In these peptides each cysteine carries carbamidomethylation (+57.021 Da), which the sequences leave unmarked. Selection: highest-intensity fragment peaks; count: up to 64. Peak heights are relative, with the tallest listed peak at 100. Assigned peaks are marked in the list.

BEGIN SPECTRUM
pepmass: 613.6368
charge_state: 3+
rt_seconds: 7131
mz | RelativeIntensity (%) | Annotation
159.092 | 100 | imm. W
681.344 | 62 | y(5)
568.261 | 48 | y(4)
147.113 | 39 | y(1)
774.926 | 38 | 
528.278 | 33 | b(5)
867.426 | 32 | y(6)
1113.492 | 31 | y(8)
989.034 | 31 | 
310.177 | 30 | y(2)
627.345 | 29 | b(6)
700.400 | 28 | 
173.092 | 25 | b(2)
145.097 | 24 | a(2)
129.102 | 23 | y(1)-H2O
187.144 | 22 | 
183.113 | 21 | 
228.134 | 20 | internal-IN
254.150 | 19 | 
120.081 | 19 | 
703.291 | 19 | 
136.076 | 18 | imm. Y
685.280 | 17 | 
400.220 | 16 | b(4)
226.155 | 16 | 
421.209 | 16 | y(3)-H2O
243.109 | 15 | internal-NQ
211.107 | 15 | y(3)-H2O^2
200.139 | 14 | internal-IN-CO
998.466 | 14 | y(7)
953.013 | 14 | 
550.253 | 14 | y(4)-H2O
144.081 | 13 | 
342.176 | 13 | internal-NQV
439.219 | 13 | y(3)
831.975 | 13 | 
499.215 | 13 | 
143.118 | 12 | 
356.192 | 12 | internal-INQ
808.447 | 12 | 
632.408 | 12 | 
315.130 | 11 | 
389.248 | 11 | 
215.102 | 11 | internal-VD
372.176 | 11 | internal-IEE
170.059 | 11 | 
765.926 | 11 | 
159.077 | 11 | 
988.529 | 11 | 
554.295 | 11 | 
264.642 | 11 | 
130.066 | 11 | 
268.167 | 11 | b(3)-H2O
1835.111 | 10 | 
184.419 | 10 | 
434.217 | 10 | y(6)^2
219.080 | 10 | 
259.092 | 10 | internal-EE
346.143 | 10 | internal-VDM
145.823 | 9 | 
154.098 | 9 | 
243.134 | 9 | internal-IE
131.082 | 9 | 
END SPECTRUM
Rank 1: TAINQVVDMWIEEYK - firm, 99%
Modifications: none
Theoretical neutral mass: 1837.8920 Da
Precursor error: -1.9 ppm
Cleavages seen: 12 of 14
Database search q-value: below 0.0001
Species: Trichoplusia ni
Measured neutral mass: 1837.889 Da

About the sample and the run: Organism of origin: Trichoplusia ni. Sample conditions: strain: High Five cells; material: purified recombinant human UBR4/KCMF1/CALM1 complex with copurified insect proteins; extract: HisTrap affinity and size-exclusion purification. Proteins were proteolysed with trypsin. Run on Orbitrap Exploris 480, fragmented with HCD.